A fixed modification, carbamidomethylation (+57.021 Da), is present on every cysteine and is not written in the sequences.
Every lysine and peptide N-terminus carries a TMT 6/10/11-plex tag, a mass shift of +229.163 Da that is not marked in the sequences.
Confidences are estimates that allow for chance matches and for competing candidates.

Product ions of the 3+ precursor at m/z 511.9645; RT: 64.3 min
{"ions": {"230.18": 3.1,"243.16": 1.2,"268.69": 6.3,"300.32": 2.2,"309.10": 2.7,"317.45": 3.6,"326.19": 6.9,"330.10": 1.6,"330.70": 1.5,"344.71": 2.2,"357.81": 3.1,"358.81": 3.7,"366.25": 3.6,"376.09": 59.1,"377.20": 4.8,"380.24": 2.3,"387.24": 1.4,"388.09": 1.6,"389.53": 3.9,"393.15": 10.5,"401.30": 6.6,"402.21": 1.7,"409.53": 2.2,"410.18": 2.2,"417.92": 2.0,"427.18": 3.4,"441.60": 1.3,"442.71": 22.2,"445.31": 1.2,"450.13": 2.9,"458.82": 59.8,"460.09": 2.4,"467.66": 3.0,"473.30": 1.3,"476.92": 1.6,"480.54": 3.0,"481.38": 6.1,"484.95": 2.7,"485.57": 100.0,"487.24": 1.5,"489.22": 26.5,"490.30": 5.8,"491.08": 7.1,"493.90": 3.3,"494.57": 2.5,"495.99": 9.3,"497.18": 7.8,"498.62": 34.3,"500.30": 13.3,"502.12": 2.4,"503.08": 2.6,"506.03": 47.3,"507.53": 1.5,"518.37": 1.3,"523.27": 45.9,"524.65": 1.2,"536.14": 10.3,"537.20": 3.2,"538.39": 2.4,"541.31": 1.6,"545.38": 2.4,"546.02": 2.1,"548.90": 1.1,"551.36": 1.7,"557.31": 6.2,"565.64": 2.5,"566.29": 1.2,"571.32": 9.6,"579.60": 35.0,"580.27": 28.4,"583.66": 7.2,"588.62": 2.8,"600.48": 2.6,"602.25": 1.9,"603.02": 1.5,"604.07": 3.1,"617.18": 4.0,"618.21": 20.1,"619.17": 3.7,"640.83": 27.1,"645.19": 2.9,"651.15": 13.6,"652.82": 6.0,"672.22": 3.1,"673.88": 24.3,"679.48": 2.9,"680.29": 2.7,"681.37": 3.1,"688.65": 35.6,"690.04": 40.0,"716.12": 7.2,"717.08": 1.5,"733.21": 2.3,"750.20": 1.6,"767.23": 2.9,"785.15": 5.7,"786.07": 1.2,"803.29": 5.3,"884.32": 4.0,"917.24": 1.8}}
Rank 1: QTWASNQLK 99%
Modified residues: only the fixed ones
Formula: C63[13C]8H114N16[15N]2O19
Calculated monoisotopic mass: 1532.8717 Da
Precursor error: -0.0 ppm
Cleavages seen: 5 of 8
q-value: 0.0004
Source protein: V-set and transmembrane domain-containing protein 2-like protein (Vstm2l, Q6PDS0)
Location: 91-99
Species: Mus musculus
Measured neutral mass: 1532.872 Da
Stretches of unproven order: Q1-W3, N6-Q7
Annotated peaks: 376.09 (y1) | 377.20 (y1 isotope) | 393.15 (b5-H2O(2+)) | 458.82 (b6(2+) or b2) | 489.22 (y2) | 490.30 (y2 isotope) | 506.03 (precursor-H2O(3+)) | 523.27 (b7(2+)) | 579.60 (b8(2+)) | 645.19 (b3) | 716.12 (b4) | 717.08 (b4 isotope) | 803.29 (b5)

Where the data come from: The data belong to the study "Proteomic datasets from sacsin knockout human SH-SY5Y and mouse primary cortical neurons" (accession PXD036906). The sample material stems from Mus musculus. Protease: trypsin. Fragmentation method: CID. The fragment scans are low resolution (about ±0.5 m/z).